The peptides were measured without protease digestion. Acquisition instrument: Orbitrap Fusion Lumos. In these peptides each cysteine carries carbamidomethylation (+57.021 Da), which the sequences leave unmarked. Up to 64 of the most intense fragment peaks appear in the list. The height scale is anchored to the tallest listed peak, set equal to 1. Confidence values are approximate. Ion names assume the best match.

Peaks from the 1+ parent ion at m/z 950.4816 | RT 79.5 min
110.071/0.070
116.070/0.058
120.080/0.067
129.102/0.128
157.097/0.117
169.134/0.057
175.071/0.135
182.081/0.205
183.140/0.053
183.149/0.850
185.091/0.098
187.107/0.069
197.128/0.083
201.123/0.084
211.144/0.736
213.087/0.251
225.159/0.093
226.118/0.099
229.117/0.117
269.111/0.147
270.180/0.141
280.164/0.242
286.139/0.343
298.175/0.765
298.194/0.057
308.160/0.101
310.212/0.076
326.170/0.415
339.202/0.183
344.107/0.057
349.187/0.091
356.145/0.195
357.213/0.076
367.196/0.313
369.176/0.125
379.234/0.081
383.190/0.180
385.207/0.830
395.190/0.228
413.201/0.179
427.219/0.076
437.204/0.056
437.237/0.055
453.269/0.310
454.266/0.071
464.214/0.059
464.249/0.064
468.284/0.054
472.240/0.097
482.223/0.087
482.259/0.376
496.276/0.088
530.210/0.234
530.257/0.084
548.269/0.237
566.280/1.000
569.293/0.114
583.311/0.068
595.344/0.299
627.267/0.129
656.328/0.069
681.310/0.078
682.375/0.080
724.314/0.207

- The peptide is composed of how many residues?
  9 residues.

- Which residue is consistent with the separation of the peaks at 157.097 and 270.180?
  A residue mass of 113.084, that of leucine or isoleucine (L/I), matches the observed gap of 113.083.

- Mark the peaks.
  182.081 → y1 +Y
269.111 → y2 +S
356.145 → y3 +S
566.280 → y5 +PL
681.310 → y6 +D
157.097 → b2 +VG
270.180 → b3 +I
385.207 → b4 +D
482.259 → b5 +P
595.344 → b6 +L
682.375 → b7 +S
548.269 → y5-H2O
367.196 → b4-H2O
464.249 → b5-H2O
129.102 → a2
357.213 → a4
454.266 → a5
280.164 → int PLS-H2O
286.139 → int GID
298.175 → int PLS
326.170 → int IDP
383.190 → int GIDP
413.201 → int DPLS

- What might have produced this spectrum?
  VGIDPLSSY (confident)

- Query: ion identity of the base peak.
  The peak at m/z 566.280 is y5: the last 5 residues (PLSSY), charge 1+.

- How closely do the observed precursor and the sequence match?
  m/z calculated: 950.4829. Resulting error: -1.4 ppm.

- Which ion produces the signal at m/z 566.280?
  The signal at m/z 566.280 corresponds to y5, namely the last 5 residues (PLSSY), charge 1+.